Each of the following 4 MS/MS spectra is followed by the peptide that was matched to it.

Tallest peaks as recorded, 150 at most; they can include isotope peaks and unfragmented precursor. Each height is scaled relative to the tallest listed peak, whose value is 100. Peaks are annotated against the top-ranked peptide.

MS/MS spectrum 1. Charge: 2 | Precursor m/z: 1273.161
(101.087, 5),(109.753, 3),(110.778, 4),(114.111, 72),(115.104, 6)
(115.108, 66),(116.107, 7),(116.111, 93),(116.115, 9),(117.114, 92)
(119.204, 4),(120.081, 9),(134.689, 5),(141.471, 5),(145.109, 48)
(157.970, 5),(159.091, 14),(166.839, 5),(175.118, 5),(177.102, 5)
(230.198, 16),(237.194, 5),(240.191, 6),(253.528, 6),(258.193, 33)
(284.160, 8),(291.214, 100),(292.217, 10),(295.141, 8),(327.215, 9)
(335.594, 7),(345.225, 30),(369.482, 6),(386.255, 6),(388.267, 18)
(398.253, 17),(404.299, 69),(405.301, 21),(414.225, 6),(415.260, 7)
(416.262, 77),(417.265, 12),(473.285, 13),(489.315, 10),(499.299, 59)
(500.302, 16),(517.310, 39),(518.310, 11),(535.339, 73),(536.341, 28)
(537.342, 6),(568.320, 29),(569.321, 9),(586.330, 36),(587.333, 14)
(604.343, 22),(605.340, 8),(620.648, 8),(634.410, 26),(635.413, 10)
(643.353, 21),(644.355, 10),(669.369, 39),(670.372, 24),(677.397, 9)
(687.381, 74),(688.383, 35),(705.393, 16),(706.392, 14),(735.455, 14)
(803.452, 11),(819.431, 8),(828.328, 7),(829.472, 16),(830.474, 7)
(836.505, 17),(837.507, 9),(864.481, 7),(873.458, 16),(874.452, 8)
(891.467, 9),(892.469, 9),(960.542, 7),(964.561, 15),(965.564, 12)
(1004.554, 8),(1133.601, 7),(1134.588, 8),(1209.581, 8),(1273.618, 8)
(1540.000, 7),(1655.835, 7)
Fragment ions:
291.214 y1+ +K(+144.10)
404.299 y2+ +L
535.339 y3+ +M
634.410 y4+ +V
735.455 y5+ +T
836.505 y6+ +T
964.561 y8+ +GA
258.193 b1+ +(+144.10)-L
345.225 b2+ +S
416.262 b3+ +A
517.310 b4+ +T
604.343 b5+ +S
705.393 b6+ +T
891.467 b7+ +W
1004.554 b8+ +L
1133.601 b9+ +E
327.215 b2-H2O+
398.253 b3-H2O+
499.299 b4-H2O+
586.330 b5-H2O+
687.381 b6-H2O+
873.458 b7-H2O+
230.198 a1+
388.267 a3+
489.315 a4+
677.397 a6+
120.081 Imm-F
159.091 Imm-W
145.109 tag ion
114.111 reporter ion
115.104 reporter ion
115.108 reporter ion
116.107 reporter ion
116.111 reporter ion
116.115 reporter ion
117.114 reporter ion
292.217 y1+ iso1
405.301 y2+ iso1
417.265 b3+ iso1
500.302 b4-H2O+ iso1
518.310 b4+ iso1
536.341 y3+ iso1
537.342 y3+ iso2
587.333 b5-H2O+ iso1
635.413 y4+ iso1
688.383 b6-H2O+ iso1
706.392 b6+ iso1
837.507 y6+ iso1
892.469 b7+ iso1
965.564 y8+ iso1
Peptide: (+144.10)-LSATSTWLEDEGFGATTVMLK(+144.10)
Probability: 0.99

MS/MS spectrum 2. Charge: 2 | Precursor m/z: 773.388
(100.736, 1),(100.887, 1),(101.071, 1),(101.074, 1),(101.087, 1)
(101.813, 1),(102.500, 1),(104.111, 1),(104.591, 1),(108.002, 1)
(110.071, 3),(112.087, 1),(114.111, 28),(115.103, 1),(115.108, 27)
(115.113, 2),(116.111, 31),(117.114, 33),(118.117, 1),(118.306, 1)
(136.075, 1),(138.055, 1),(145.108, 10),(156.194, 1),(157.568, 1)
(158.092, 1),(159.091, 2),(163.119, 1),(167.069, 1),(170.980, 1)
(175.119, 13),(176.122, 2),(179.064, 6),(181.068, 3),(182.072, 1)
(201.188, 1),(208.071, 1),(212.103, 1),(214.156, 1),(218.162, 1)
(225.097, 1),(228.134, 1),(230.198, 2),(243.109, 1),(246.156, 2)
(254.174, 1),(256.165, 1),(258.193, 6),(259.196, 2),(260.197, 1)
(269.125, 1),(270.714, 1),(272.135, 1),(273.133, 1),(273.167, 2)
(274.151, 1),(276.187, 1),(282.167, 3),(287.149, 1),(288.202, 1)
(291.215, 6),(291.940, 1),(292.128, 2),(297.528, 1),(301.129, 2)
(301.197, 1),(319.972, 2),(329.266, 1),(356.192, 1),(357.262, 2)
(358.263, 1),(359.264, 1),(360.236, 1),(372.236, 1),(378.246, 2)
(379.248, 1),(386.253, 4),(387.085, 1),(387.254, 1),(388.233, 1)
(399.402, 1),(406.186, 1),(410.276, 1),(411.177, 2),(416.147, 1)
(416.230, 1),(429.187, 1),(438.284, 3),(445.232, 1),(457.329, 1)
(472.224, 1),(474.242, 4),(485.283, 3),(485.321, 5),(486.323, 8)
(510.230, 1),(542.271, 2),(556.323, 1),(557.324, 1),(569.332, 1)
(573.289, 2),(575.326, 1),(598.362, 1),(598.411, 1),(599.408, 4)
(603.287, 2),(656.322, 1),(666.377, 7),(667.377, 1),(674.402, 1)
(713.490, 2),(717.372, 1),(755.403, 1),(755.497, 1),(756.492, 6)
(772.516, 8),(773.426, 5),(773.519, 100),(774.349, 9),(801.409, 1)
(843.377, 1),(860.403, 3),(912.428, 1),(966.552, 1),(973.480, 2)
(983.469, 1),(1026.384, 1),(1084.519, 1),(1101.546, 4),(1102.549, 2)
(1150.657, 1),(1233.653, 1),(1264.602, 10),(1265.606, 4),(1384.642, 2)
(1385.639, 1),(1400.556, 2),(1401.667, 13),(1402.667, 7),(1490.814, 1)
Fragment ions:
175.119 y1+ +R
860.403 y6+
973.480 y7+ +I
1101.546 y8+ +Q
1264.602 y9+ +Y
282.167 b1+ +(+144.10)-H
445.232 b2+ +Y
573.289 b3+ +Q
158.092 y1-NH3+
472.224 y3-H2O+
843.377 y6-NH3+
1084.519 y8-NH3+
542.271 y8-H2O++
254.174 a1+
356.192 int QIN
101.071 Imm-Q
110.071 Imm-H
112.087 Imm-R-NH3
136.075 Imm-Y
159.091 Imm-W
145.108 tag ion
114.111 reporter ion
115.103 reporter ion
115.108 reporter ion
115.113 reporter ion
116.111 reporter ion
117.114 reporter ion
118.117 reporter ion iso1
176.122 y1+ iso1
1102.549 y8+ iso1
1265.606 y9+ iso1
Peptide: (+144.10)-HYQINQQWER
Probability: 0.98

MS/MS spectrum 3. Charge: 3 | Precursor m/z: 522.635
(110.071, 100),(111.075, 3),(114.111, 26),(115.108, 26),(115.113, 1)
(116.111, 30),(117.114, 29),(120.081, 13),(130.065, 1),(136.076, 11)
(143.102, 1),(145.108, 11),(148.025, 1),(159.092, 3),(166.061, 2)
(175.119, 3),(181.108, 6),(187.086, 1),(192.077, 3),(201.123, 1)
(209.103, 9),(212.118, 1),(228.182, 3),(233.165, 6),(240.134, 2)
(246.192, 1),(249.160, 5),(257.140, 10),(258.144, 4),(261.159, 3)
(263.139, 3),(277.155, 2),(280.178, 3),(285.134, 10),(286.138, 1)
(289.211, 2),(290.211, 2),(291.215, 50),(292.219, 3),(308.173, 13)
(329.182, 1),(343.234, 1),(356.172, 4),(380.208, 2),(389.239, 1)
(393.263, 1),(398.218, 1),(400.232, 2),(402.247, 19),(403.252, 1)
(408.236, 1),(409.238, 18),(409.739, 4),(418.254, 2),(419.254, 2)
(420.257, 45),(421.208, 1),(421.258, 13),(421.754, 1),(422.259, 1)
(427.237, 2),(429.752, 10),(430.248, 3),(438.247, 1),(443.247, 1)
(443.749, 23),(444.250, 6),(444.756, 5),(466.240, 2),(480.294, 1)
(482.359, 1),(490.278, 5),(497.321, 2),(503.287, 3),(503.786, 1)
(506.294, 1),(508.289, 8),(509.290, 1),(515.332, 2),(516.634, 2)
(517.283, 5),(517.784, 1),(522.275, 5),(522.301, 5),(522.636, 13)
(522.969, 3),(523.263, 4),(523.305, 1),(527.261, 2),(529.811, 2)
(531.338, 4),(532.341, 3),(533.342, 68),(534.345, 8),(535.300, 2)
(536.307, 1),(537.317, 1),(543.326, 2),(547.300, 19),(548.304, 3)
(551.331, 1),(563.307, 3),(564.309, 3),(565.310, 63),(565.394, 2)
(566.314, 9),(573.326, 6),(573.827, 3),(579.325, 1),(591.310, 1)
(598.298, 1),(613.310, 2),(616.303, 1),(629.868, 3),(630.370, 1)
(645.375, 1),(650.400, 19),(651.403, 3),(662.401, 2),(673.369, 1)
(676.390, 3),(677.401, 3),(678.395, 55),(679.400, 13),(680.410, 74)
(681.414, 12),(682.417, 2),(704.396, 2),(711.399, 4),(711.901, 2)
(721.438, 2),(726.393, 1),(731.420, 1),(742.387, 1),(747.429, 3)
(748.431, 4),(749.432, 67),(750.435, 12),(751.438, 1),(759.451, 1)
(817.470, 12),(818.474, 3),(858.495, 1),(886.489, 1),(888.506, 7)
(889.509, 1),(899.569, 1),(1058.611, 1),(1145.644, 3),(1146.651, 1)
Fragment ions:
291.215 y1+ +K(+144.10)
420.257 y2+ +E
533.342 y3+ +L
680.410 y4+ +F
817.470 y5+ +H
409.238 y5++
888.506 y6+ +A
1058.611 y8+ +GI
529.811 y8++
1145.644 y9+ +S
573.326 y9++
629.868 y10++ +L
308.173 b1+ +(+144.10)-Y
508.289 b3+ +LS
565.310 b4+ +G
678.395 b5+ +I
749.432 b6+ +A
886.489 b7+ +H
443.749 b7++
517.283 b8++ +F
402.247 y2-H2O+
515.332 y3-H2O+
662.401 y4-H2O+
400.232 y5-H2O++
490.278 b3-H2O+
547.300 b4-H2O+
731.420 b6-H2O+
280.178 a1+
393.263 a2+
480.294 a3+
537.317 a4+
650.400 a5+
721.438 a6+
858.495 a7+
516.634 parent-H2O+++
522.636 parent+++
181.108 int AH-CO
201.123 int LS
209.103 int AH
233.165 int FL-CO
240.134 int LSG-H2O
257.140 int HF-CO
258.144 int LSG
261.159 int FL
285.134 int HF
329.182 int SGIA
356.172 int AHF
398.218 int HFL
527.261 int HFLE
110.071 Imm-H
120.081 Imm-F
136.076 Imm-Y
145.108 tag ion
114.111 reporter ion
115.108 reporter ion
115.113 reporter ion
116.111 reporter ion
117.114 reporter ion
111.075 Imm-H iso1
286.138 int HF iso1
292.219 y1+ iso1
403.252 y2-H2O+ iso1
409.739 y5++ iso1
421.258 y2+ iso1
422.259 y2+ iso2
444.250 b7++ iso1
444.756 b7++ iso2
509.290 b3+ iso1
517.784 b8++ iso1
522.969 parent+++ iso1
523.305 parent+++ iso2
534.345 y3+ iso1
548.304 b4-H2O+ iso1
566.314 b4+ iso1
573.827 y9++ iso1
630.370 y10++ iso1
651.403 a5+ iso1
679.400 b5+ iso1
681.414 y4+ iso1
682.417 y4+ iso2
750.435 b6+ iso1
751.438 b6+ iso2
818.474 y5+ iso1
889.509 y6+ iso1
1146.651 y9+ iso1
Peptide: (+144.10)-YLSGIAHFLEK(+144.10)
Probability: 0.99

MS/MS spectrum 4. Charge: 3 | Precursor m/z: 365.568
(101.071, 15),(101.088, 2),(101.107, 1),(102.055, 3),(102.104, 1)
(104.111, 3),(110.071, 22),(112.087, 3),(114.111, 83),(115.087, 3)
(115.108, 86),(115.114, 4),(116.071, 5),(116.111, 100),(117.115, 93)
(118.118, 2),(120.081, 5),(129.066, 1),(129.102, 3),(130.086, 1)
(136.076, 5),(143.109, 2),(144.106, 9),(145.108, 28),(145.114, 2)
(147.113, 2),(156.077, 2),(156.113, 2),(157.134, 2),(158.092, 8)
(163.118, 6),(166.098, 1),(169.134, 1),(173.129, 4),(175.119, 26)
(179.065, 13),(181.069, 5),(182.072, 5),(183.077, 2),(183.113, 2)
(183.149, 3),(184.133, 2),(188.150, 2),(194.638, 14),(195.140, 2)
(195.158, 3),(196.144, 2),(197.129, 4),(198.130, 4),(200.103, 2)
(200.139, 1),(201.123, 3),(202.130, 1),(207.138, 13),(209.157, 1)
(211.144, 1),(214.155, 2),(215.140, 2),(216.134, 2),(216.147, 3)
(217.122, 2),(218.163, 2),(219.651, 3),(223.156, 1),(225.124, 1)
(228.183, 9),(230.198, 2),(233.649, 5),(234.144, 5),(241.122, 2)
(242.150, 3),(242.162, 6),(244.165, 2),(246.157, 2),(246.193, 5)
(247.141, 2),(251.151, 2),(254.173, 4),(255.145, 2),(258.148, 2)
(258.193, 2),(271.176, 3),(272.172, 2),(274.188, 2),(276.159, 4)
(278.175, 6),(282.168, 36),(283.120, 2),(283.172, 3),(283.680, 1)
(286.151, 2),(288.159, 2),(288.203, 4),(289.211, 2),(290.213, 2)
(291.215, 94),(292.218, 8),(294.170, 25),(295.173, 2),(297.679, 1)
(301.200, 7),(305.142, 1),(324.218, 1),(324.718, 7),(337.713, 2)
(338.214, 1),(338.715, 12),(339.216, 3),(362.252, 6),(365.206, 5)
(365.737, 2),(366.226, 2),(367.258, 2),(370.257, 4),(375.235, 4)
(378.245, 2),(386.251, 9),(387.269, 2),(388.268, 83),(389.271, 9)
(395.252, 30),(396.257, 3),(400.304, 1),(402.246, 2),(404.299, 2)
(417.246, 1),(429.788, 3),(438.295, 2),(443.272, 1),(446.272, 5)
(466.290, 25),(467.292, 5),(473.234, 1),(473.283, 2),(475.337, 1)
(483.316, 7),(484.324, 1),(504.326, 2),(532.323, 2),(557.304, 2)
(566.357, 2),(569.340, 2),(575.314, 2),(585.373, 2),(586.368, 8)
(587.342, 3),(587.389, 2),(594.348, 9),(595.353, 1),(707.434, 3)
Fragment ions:
291.215 y1+ +K(+144.10)
388.268 y2+ +P
194.638 y2++
282.168 b1+ +(+144.10)-H
395.252 b2+ +L
198.130 b2++
466.290 b3+ +A
233.649 b3++
594.348 b4+ +Q
297.679 b4++
707.434 b5+ +L
274.188 y1-NH3+
370.257 y2-H2O+
254.173 a1+
367.258 a2+
438.295 a3+
566.357 a4+
183.149 int LP-CO
200.103 int AQ
211.144 int LP
214.155 int QL-CO
242.150 int QL
101.071 Imm-Q
110.071 Imm-H
145.108 tag ion
114.111 reporter ion
115.108 reporter ion
115.114 reporter ion
116.111 reporter ion
117.115 reporter ion
118.118 reporter ion iso1
195.140 y2++ iso1
283.172 b1+ iso1
292.218 y1+ iso1
389.271 y2+ iso1
396.257 b2+ iso1
467.292 b3+ iso1
595.353 b4+ iso1
Peptide: (+144.10)-HLAQLPK(+144.10)
Probability: 0.98

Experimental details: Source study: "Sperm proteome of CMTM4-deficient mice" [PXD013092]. organism=Mus musculus. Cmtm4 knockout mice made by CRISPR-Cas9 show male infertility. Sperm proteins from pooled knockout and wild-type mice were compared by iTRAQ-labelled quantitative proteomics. Experimental condition: material: sperm; itraq mix: Cmtm4 knockout and wild type. The digesting enzyme was trypsin. The data come from Q Exactive.